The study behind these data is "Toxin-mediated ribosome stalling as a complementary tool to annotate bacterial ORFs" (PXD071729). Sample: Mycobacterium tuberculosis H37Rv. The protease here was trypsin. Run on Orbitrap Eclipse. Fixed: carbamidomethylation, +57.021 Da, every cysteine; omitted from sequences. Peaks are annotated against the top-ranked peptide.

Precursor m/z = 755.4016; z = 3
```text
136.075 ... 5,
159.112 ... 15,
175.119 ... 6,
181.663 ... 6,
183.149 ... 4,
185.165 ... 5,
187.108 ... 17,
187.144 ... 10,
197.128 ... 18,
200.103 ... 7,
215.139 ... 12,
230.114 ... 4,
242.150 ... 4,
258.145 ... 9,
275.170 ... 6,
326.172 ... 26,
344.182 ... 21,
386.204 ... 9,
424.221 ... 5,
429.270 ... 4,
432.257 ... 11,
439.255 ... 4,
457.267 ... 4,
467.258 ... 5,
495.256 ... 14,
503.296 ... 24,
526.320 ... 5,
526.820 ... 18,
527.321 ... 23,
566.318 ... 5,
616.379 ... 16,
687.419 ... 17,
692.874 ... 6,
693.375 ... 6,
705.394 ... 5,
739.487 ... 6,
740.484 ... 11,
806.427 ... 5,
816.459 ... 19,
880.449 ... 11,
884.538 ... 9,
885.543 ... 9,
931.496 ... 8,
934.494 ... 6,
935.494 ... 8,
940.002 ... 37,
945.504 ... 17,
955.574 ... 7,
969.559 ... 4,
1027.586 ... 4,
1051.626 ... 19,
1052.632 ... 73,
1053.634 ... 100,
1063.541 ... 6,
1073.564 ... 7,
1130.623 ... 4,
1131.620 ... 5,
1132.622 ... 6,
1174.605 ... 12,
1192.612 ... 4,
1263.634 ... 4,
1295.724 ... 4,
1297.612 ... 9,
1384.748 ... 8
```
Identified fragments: a2 159.112 | y1 175.119 | b2 187.108 | b3 258.145 | b4 386.204 | QPPT internal 424.221 | y4 432.257 | PPTQA internal 495.256 | y5 503.296 | y6 616.379 | y7 687.419 | y13++ 692.874 | y13++ isotope 693.375 | y8 816.459 | b9 880.449 | y18-NH3++ 931.496 | y18++ 940.002 | y9 945.504 | y10 1073.564 | y11 1174.605 | y13 1384.748
ID: SVAQPPTQAPLTQEEAIASLGR 99%
Formula: C97H162N28O34
Calculated monoisotopic mass: 2263.1808 Da
Precursor error: +0.9 ppm
Matched intensity: 35%
Cleavages seen: 13 of 21
Protein: Iron-sulfur cluster assembly SufBD family protein Rv1461 (Rv1461, P9WFP7)
Position in protein: 10-31
Neutral mass: 2263.183 Da
Residues the ladder does not order: S1-V2, P5-A9, P10-L11, S19-G21
Probable co-eluting peptide: LTELPAGSPVAVVVR (2+), giving b2 215.139 | b3 344.182 | b4 457.267 | y7 739.487 | y11 1051.626